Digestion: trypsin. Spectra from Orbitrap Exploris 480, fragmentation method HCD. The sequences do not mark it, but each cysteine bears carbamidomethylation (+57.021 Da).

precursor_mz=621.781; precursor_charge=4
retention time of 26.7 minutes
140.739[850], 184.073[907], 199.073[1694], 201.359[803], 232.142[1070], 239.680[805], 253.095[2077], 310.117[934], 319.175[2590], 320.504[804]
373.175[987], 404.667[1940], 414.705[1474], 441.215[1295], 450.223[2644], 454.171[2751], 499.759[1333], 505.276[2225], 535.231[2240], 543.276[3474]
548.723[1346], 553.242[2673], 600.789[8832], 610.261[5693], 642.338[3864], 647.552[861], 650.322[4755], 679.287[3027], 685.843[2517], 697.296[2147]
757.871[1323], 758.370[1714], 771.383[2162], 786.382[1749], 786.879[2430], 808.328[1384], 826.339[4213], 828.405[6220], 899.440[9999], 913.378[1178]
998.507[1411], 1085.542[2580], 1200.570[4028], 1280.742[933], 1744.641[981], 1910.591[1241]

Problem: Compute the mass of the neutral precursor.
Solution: Subtract 1.00728 from the m/z and multiply the result by 4: 2483.095 Da.

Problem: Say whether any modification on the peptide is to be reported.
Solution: No, none.

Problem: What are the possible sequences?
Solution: DHGGSVGSESGGSAVDSVAGEHSVSGR
Match confidence: 0.99
Alternatives: none in contention

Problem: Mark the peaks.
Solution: y2 = 232.142, y3 = 319.175, y5 = 505.276, y6 = 642.338, y7 = 771.383, y8 = 828.405, y8^2 = 414.705, y9 = 899.440, y9^2 = 450.223, y10 = 998.507, y10^2 = 499.759, y11 = 1085.542, y11^2 = 543.276, y12 = 1200.570, y12^2 = 600.789, y13^2 = 650.322, y14^2 = 685.843, y16^2 = 757.871, y17^2 = 786.382, b2 = 253.095, b3 = 310.117, b4^2 = 184.073, b5 = 454.171, b6 = 553.242, b7 = 610.261, b8 = 697.296, b9 = 826.339, b10 = 913.378, y9-H2O^2 = 441.215, b6-H2O = 535.231, b8-H2O = 679.287, b9-H2O = 808.328, b9-H2O^2 = 404.667, b13-H2O^2 = 548.723, internal VGSE = 373.175, y16^2 iso1 = 758.370, y17^2 iso1 = 786.879

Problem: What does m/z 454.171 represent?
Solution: The peak at m/z 454.171 is assigned to b5, which represents the first 5 residues (DHGGS), charge 1+.